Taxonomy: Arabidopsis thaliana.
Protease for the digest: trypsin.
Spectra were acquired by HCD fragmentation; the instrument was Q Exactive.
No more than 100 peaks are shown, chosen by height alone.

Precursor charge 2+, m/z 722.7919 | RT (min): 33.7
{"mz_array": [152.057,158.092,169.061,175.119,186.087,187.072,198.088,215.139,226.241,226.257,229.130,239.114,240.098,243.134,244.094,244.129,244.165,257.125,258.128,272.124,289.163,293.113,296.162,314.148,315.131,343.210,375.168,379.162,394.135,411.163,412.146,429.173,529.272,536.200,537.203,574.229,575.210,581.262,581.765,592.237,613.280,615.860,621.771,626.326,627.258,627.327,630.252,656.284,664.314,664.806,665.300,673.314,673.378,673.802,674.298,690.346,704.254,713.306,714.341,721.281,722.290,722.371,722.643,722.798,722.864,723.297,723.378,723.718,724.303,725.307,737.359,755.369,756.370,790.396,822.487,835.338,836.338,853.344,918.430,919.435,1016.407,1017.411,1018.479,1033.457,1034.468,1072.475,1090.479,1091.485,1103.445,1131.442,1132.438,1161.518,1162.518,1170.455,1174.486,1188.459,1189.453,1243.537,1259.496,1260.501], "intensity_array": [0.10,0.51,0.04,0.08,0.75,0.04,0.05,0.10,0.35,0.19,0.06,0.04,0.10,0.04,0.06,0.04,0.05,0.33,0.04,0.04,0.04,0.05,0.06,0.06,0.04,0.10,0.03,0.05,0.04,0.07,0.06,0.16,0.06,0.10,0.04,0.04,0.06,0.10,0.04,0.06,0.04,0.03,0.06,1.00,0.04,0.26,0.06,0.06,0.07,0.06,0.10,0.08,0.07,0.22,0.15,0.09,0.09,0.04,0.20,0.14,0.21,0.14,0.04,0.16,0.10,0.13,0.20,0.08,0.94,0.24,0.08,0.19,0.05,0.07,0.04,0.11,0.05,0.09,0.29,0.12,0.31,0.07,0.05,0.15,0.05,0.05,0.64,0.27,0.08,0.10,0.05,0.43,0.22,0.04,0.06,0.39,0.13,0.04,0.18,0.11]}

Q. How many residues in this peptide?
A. 13 residues.

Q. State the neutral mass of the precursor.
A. Result 1443.569 Da; calc: (m/z − 1.00728) × 2.

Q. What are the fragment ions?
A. 158.09 = a2, 169.06 = b2-NH3, 175.12 = y1, 186.09 = b2, 187.07 = int. GE, 229.13 = a3, 239.11 = b3-H2O, 240.10 = b3-NH3, 244.09 = int. AGD, 257.13 = b3, 258.13 = b3 iso1, 293.11 = int. YE, 314.15 = b4, 315.13 = int. AAGD, 343.21 = y3-H3PO4, 411.16 = b5-H2O, 412.15 = b5-NH3, 429.17 = b5, 529.27 = y5-H3PO4, 574.23 = b6-H2O, 575.21 = b6-NH3, 581.26 = y11-H3PO4 2+, 581.77 = y11-H3PO4 2+ iso1, 592.24 = b6, 626.33 = y6-H3PO4, 627.33 = y6-H3PO4 iso1, 630.25 = y11 2+, 673.80 = parent-H3PO4 2+, 674.30 = parent-H3PO4 2+ iso1, 704.25 = b7-NH3, 755.37 = y7-H3PO4, 756.37 = y7-H3PO4 iso1, 835.34 = y7-H2O, 836.34 = y7-H2O iso1, 853.34 = y7, 918.43 = y8-H3PO4, 919.44 = y8-H3PO4 iso1, 1016.41 = y8, 1017.41 = y8 iso1, 1033.46 = y9-H3PO4, 1034.47 = y9-H3PO4 iso1, 1090.48 = y10-H3PO4, 1091.49 = y10-H3PO4 iso1, 1131.44 = y9, 1132.44 = y9 iso1, 1161.52 = y11-H3PO4, 1162.52 = y11-H3PO4 iso1, 1170.46 = y10-H2O, 1188.46 = y10, 1189.45 = y10 iso1, 1259.50 = y11, 1260.50 = y11 iso1

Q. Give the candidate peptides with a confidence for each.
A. NAAGDYEPGEVS(ph)R, 0.99

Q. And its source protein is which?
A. RNA-binding protein-like protein (At4g28990, F4JM55), residues 35 to 47 (shared; other genes: 2).

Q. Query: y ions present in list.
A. y1, y7, y8, y9, y10 and y11.

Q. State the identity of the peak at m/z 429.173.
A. The signal at m/z 429.173 is annotated b5: the first 5 residues (NAAGD), charge 1+.

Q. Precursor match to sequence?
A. +1.7 ppm, based on a calculated m/z of 722.7907.